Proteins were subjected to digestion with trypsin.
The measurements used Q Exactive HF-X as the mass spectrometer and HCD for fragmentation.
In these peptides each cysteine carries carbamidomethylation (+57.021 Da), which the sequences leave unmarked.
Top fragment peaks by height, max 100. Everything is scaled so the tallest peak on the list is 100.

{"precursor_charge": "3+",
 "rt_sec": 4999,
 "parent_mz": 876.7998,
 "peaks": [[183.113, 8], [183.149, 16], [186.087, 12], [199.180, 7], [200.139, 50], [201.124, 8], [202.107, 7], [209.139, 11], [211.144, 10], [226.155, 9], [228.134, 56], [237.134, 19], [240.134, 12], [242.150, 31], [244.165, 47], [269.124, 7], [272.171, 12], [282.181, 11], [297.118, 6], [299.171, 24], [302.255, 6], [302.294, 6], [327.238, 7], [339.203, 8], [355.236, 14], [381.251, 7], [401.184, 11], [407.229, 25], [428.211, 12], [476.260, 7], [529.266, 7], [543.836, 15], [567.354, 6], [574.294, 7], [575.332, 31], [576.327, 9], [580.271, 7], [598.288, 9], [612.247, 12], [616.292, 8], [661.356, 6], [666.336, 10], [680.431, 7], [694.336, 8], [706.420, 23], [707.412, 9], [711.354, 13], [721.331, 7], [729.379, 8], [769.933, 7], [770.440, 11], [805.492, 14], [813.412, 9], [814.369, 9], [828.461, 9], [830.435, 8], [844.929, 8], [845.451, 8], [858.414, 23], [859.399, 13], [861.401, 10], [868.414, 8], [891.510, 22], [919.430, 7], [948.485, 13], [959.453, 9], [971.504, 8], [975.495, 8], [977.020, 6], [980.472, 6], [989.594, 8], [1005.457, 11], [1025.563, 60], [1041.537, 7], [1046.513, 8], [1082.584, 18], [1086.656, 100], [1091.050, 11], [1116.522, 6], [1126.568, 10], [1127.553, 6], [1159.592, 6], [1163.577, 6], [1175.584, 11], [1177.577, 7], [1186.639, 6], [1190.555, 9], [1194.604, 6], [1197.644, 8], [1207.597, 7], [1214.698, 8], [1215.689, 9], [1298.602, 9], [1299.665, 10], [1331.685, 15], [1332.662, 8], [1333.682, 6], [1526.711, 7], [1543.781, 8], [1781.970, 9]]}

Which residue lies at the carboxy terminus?
Lysine, symbol K.

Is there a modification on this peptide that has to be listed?
No, there is none to report.

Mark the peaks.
[(244.165, "y2"), (407.229, "y3"), (706.420, "y6"), (805.492, "y7"), (989.594, "y9"), (1086.656, "y10"), (543.836, "y10++"), (1214.698, "y11"), (228.134, "b2"), (299.171, "b3"), (428.211, "b4"), (529.266, "b5"), (616.292, "b6"), (729.379, "b7"), (858.414, "b8"), (971.504, "b9"), (226.155, "y2-H2O"), (598.288, "b6-H2O"), (711.354, "b7-H2O"), (200.139, "a2"), (282.181, "PIA internal"), (339.203, "QPI internal"), (381.251, "PIAV internal"), (567.354, "PIAVSV internal")]

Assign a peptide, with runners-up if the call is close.
- NLAETSIELNGSGQQPIAVSVLYPK | 99%

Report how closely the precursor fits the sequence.
From the calculated m/z, 876.8008, an error of -1.2 ppm follows.

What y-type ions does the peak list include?
y2, y3, y6, y7, y9, y10 and y11.

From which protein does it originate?
PsbP C-terminal domain-containing protein (Esi_0038_0085, D8LLZ3), residues 81 to 105.